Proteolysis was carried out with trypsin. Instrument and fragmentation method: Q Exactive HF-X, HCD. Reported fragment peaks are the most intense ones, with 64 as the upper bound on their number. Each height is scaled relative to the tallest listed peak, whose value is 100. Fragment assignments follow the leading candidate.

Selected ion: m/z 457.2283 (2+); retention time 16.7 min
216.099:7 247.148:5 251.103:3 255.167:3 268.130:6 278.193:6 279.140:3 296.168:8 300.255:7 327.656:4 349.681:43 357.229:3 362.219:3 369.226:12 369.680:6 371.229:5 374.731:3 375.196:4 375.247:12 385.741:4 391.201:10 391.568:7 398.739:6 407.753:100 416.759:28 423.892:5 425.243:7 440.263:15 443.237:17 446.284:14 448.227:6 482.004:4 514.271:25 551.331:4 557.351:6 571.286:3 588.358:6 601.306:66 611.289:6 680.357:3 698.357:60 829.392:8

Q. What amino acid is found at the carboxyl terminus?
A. Arginine (R)

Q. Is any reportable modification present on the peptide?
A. Yes. To be listed: a heavy SILAC label on R9.

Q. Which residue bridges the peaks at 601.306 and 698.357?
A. Measured gap 97.051 versus residue mass 97.053: a match to proline (P).

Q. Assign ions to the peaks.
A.
- y2, 296.17
- y3, 443.24
- y4, 514.27
- y5, 601.31
- y6, 698.36
- y6 2+, 349.68
- b3, 216.10
- y2-NH3, 279.14
- y6-H2O, 680.36
- y7-H2O 2+, 391.20
- p-H2O 2+, 448.23

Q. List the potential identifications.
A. GGTPSAFDR[+6.0201]
Est. probability: 0.99
Also possible: -

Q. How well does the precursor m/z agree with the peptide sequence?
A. The m/z should be 457.2271 in theory, so the error is +2.6 ppm.

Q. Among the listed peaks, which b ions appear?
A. b3.

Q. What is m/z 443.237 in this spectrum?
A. m/z 443.237 is due to y3, that is, the last 3 residues (FDR), charge 1+.